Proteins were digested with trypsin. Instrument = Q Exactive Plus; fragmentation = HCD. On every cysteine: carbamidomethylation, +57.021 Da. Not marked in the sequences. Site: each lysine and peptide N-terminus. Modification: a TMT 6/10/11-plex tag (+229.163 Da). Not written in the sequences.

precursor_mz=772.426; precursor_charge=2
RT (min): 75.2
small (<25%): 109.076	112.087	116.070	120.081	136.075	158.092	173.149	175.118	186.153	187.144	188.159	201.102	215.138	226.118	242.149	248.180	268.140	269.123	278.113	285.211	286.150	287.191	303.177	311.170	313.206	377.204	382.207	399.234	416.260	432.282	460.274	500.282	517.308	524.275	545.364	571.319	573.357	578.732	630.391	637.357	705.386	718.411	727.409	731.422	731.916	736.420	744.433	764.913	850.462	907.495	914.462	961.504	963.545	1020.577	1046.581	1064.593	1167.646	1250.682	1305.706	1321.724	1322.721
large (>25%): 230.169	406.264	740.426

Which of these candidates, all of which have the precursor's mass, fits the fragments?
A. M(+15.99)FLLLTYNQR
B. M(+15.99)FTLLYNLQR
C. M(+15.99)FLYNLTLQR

Choice C (M(+15.99)FLYNLTLQR).

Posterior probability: 0.99
Identified fragments:
y1	175.118
y2	303.177
y3	416.260
y4	517.308
y5	630.391
y6	744.433
y7	907.495
y8	1020.577
y9	1167.646
b1	377.204
b2	524.275
b3	637.357
b5	914.462
y1-NH3	158.092
y2-NH3	286.150
y3-NH3	399.234
y4-NH3	500.282
y6-NH3	727.409
b2-CH4SO	460.274
b3-CH4SO	573.357
b4-CH4SO	736.420
b5-CH4SO	850.462
b6-CH4SO	963.545
b7-CH4SO	1064.593
precursor-CH4SO++	740.426
immonium R-NH3	112.087
immonium F	120.081
immonium Y	136.075
whole tag	230.169